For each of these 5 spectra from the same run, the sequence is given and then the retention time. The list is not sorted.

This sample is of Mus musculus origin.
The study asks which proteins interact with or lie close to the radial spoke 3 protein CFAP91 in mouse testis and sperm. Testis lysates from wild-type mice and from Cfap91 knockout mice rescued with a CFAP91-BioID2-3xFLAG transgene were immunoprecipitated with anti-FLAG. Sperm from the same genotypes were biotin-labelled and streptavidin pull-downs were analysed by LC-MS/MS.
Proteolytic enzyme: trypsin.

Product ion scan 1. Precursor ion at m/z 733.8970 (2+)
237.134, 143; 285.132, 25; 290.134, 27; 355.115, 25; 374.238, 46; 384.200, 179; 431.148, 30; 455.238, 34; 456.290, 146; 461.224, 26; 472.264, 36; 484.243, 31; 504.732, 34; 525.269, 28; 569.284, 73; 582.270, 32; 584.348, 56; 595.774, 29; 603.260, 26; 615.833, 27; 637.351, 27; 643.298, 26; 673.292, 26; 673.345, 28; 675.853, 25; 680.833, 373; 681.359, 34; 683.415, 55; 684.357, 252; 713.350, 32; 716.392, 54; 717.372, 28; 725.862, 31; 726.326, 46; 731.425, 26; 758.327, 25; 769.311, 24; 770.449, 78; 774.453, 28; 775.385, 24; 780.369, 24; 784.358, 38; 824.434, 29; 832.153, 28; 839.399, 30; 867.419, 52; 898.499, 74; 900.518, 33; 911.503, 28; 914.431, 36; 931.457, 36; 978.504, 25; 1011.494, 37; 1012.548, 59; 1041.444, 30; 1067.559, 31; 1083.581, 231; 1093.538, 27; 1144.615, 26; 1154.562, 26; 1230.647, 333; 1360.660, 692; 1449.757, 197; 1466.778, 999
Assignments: 237.13 b2 | 384.20 b3 | 455.24 b4 | 456.29 y4 | 569.28 b5 | 584.35 y5 | 615.83 y11++ | 675.85 y12-NH3++ | 683.42 y6 | 684.36 y12++ | 770.45 y7 | 784.36 b7 | 898.50 y8 | 1011.49 b9 | 1012.55 y9 | 1083.58 y10 | 1230.65 y11 | 1466.78 precursor
Peptide: VHFANQSVQPLAR
Certainty: confident, 99%
Recorded at 7.4 min

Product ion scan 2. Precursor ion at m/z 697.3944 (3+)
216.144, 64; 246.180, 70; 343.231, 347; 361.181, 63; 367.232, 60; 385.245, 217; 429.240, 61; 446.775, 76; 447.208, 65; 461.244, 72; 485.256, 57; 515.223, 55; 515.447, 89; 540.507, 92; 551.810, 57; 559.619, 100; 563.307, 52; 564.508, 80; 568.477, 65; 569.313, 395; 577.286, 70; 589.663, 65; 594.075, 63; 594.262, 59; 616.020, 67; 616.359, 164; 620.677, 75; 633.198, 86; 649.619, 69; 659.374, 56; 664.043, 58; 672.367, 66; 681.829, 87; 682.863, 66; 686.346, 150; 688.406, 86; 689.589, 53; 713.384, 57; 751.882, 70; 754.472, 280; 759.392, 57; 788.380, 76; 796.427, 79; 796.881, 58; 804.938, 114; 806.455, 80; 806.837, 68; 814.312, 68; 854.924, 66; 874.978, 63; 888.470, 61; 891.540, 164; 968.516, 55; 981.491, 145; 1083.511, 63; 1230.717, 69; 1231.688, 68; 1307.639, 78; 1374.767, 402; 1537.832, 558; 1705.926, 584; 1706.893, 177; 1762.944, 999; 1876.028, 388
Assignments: 246.18 y2 | 343.23 y3 | 367.23 b4-H2O | 385.25 b4 | 659.37 y12++ | 754.47 y7 | 759.39 b15-H2O++ | 796.43 y15-NH3++ | 804.94 y15++ | 891.54 y8 | 1230.72 y11 | 1374.77 y13 | 1537.83 y14 | 1705.93 y16 | 1762.94 y17 | 1876.03 y18
Peptide: TLLGPAYGSPIEHAQVLPVK
Certainty: confident, 99%
Recorded at 13.4 min

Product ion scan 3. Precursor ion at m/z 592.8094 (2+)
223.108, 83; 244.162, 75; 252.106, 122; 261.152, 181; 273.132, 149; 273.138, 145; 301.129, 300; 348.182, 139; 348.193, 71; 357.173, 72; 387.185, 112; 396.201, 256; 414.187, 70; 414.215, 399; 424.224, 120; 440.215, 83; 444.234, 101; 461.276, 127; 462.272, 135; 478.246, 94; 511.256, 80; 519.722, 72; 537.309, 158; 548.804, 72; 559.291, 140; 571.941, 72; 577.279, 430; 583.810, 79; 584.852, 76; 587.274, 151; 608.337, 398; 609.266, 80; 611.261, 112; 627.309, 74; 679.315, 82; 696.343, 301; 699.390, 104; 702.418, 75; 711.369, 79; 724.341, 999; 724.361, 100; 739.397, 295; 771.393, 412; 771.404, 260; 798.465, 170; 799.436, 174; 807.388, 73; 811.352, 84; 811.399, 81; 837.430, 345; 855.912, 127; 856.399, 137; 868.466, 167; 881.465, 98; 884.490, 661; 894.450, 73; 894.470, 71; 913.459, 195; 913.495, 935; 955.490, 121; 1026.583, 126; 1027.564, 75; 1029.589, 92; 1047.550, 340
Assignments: 261.15 y2 | 273.13 a2 | 301.13 b2 | 348.19 y3 | 396.20 b3-H2O | 414.22 b3 | 424.22 int. IYF | 440.22 int. YIY | 461.28 y4 | 511.26 int. YFLS | 537.31 int. IYFL | 577.28 b4 | 583.81 precursor-H2O++ | 608.34 y5 | 724.34 b5 | 771.40 y6 | 837.43 b6 | 884.49 y7 | 1047.55 y8
Peptide: HYIYFLSNK
Certainty: confident, 99%
Recorded at 9.7 min

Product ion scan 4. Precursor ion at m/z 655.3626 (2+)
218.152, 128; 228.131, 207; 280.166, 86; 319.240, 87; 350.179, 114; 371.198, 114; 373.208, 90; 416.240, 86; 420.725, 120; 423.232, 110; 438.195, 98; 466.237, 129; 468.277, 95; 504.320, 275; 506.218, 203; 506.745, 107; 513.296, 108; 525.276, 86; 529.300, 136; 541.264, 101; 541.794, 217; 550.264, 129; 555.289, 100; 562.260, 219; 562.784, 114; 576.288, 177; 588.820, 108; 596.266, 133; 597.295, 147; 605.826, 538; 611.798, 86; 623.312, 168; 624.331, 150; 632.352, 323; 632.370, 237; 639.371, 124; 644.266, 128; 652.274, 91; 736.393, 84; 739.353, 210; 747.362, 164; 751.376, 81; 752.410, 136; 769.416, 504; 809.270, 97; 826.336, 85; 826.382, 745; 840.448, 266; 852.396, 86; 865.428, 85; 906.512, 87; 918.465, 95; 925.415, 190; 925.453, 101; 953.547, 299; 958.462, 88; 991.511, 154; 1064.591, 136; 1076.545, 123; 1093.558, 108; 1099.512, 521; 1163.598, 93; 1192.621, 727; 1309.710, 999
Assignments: 218.15 y2 | 228.13 b2 | 373.21 y4-NH3 | 420.73 y8++ | 468.28 y9-H2O++ | 541.79 y10++ | 605.83 y11++ | 632.37 y6 | 769.42 y7 | 840.45 y8 | 953.55 y9 | 991.51 b9 | 1064.59 y10-H2O | 1163.60 b11 | 1192.62 y11-H2O | 1309.71 precursor
Peptide: VQELAHELATAK
Certainty: confident, 99%
Recorded at 6.7 min

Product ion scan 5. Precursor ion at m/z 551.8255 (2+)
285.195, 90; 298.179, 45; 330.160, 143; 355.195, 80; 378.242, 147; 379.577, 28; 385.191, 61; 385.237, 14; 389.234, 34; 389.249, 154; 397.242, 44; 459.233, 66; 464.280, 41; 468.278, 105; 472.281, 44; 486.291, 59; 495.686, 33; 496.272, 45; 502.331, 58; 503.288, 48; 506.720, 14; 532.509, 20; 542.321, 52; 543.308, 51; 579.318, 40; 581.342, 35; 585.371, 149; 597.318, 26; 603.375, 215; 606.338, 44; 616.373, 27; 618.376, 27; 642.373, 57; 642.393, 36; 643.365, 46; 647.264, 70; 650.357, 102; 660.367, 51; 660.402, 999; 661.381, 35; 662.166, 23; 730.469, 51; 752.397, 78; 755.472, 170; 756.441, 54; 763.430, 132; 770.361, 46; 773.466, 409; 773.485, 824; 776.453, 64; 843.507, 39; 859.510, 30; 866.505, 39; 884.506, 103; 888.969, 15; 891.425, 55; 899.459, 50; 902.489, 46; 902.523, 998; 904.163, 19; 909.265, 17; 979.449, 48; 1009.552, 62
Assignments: 330.16 b3 | 378.24 y7-H2O++ | 389.25 y3 | 502.33 y4 | 543.31 precursor-NH3++ | 585.37 y5-H2O | 603.38 y5 | 642.39 y6-H2O | 643.37 y6-NH3 | 660.40 y6 | 755.47 y7-H2O | 756.44 y7-NH3 | 773.49 y7 | 884.51 y8-H2O | 902.52 y8
Peptide: SIELGTLTIR
Certainty: confident, 99%
Recorded at 13.1 min